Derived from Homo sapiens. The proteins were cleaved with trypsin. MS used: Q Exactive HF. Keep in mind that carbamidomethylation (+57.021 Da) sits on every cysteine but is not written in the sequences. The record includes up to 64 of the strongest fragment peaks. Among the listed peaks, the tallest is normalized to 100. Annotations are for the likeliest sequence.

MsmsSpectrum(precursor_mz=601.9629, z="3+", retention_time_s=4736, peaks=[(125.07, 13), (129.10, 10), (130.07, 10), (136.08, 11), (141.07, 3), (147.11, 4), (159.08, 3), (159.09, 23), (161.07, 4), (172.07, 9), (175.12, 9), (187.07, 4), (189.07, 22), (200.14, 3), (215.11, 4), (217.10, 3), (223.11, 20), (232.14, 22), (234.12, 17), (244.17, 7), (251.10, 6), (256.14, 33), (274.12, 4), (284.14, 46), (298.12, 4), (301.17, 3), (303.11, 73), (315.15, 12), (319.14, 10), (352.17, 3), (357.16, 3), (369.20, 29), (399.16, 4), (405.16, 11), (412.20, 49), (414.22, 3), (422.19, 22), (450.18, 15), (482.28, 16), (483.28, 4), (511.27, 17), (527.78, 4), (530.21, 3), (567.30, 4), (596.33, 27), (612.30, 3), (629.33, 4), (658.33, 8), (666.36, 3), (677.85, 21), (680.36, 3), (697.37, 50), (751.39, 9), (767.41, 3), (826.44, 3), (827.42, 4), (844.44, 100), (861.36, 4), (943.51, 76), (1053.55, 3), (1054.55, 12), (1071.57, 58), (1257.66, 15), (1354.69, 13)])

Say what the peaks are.
175.12 y1 +R
232.14 y2 +G
369.20 y3 +H
482.28 y4 +I
596.33 y5 +N
697.37 y6 +T
844.44 y7 +F
943.51 y8 +V
1071.57 y9 +Q
1257.66 y10 +W
629.33 y10++
1354.69 y11 +P
677.85 y11++
751.39 y12++ +F
189.07 b2 +MG
303.11 b3 +N
450.18 b4 +F
861.36 b7 +PWQ
215.11 y2-NH3
352.17 y3-NH3
680.36 y6-NH3
826.44 y7-H2O
827.42 y7-NH3
414.22 y7-NH3++
1053.55 y9-H2O
1054.55 y9-NH3
527.78 y9-NH3++
530.21 b5-NH3
161.07 a2
422.19 a4
172.07 int GN
256.14 int PW-CO
284.14 int PW
315.15 int WQ
319.14 int GNF
412.20 int PWQ
511.27 int PWQV
658.33 int PWQVF
159.09 Imm-W

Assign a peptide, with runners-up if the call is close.
MGNFPWQVFTNIHGR (prob. 99%)

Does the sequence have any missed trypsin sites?
Zero missed sites.

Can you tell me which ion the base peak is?
It is y7 at m/z 844.44: the last 7 residues (FTNIHGR), charge 1+.